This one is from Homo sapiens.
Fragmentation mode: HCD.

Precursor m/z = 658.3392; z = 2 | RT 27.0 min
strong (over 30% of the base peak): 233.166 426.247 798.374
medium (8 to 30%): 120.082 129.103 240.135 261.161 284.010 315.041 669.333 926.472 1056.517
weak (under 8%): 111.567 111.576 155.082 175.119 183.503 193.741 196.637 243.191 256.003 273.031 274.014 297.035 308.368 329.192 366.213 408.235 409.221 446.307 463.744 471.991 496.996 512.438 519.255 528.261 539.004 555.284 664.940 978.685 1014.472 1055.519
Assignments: 120.082 = imm. F; 155.082 = int PG; 175.119 = y1; 233.166 = a2; 261.161 = b2; 329.192 = y3; 408.235 = y4-H2O; 409.221 = y4-NH3; 426.247 = y4; 463.744 = y8^2; 519.255 = y9-H2O^2; 528.261 = y9^2; 555.284 = y5; 669.333 = y6; 798.374 = y7; 926.472 = y8; 1055.519 = y9
Potential peptides:
- FLEKENEPPGR (very strong, 99%)
Molecular formula: C58H90N16O19; Error: +5.3 ppm; Explained intensity: 64%; Organism: Homo sapiens; Measured neutral mass: 1314.664 Da; Residues the ladder does not order: F1-L2, P9-G10